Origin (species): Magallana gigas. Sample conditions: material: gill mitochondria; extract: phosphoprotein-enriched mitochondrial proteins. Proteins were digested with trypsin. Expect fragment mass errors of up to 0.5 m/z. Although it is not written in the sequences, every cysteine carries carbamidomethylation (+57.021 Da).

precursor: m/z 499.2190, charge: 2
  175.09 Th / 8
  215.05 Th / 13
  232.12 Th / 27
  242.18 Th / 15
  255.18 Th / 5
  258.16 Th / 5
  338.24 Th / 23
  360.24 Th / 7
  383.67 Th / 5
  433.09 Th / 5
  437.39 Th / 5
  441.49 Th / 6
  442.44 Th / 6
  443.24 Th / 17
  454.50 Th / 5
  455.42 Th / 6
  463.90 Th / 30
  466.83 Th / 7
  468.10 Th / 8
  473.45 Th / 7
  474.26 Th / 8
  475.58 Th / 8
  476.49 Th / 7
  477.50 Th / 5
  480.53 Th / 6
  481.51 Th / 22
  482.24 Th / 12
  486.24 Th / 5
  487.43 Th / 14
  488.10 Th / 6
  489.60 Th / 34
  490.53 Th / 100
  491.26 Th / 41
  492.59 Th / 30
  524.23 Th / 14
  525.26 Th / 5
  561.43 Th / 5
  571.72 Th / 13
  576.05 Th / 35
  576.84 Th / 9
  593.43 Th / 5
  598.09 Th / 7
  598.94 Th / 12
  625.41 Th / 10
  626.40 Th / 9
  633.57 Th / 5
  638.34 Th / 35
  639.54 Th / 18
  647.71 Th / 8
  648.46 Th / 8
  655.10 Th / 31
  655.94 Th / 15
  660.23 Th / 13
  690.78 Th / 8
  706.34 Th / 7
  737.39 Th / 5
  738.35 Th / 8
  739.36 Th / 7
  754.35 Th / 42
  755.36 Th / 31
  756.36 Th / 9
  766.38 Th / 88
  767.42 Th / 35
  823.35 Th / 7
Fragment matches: 175.09 y1 | 338.24 y2 | 524.23 y3 | 638.34 y4 | 766.38 y5 | 383.67 y5++ | 463.90 y6++ | 232.12 b2 | 360.24 b3 | 474.26 b4 | 660.23 b5 | 823.35 b6 | 490.53 parent-H2O++ | 525.26 y3 iso1 | 639.54 y4 iso1 | 767.42 y5 iso1
Suggested sequence: ACQNWYR [0.99]
Formula: C43H60N14O12S
Bond coverage: 6 of 6
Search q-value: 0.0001
Neutral mass: 996.423 Da